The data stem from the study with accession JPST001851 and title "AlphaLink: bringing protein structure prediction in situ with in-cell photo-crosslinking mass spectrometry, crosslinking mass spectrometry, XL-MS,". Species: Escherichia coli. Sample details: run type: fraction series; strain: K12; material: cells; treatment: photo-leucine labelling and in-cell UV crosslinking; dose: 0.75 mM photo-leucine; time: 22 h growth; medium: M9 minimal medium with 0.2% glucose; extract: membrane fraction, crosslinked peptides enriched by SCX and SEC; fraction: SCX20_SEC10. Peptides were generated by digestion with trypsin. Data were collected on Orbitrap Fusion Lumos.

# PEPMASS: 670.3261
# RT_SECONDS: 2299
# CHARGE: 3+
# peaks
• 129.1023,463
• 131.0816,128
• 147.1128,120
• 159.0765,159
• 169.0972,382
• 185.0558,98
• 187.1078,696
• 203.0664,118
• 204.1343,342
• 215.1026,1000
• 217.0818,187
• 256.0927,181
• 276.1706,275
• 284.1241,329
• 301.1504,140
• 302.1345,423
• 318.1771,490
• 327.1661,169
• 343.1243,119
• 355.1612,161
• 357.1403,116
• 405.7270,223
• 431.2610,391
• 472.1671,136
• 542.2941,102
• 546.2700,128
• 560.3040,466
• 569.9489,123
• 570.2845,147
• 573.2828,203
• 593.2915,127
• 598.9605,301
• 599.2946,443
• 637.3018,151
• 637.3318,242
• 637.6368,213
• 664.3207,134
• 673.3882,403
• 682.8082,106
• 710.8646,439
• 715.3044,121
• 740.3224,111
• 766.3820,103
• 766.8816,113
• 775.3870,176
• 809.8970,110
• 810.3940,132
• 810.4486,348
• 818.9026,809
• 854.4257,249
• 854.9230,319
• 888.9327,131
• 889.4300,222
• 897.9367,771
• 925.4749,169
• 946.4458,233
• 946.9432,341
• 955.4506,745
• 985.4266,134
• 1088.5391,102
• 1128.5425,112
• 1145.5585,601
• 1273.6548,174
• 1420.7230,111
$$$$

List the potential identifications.
VDSASEFKGYDHLELNGK
Est. probability: 0.99

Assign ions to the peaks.
129.1023 y1-H2O, 131.0816 SA-CO internal, 147.1128 y1, 159.0765 SA internal, 185.0558 DS-H2O internal, 187.1078 a2, 203.0664 DS internal, 204.1343 y2, 215.1026 b2, 217.0818 SE internal, 276.1706 FK internal, 284.1241 b3-H2O, 301.1504 y3-NH3, 302.1345 b3, 318.1771 y3, 355.1612 b4-H2O, 405.7270 y7^2+, 431.2610 y4, 542.2941 y5-H2O, 560.3040 y5, 569.9489 y15^3+, 570.2845 y15^3+ M+1, 573.2828 y10^2+, 598.9605 y16^3+, 599.2946 y16^3+ M+1, 637.3018 y17^3+, 637.3318 y11^2+, 637.6368 y17^3+ M+1, 664.3207 prec-H2O^3+, 673.3882 y6, 710.8646 y12^2+, 766.3820 y13-H2O^2+, 766.8816 y13-H2O^2+ M+1, 775.3870 y13^2+, 809.8970 y14-H2O^2+, 810.3940 y14-NH3^2+, 810.4486 y7, 818.9026 y14^2+, 854.4257 y15^2+, 854.9230 y15^2+ M+1, 888.9327 y16-H2O^2+, 889.4300 y16-NH3^2+, 897.9367 y16^2+, 925.4749 y8, 946.4458 y17-H2O^2+, 946.9432 y17-NH3^2+, 955.4506 y17^2+, 1088.5391 y9, 1128.5425 y10-NH3, 1145.5585 y10, 1273.6548 y11, 1420.7230 y12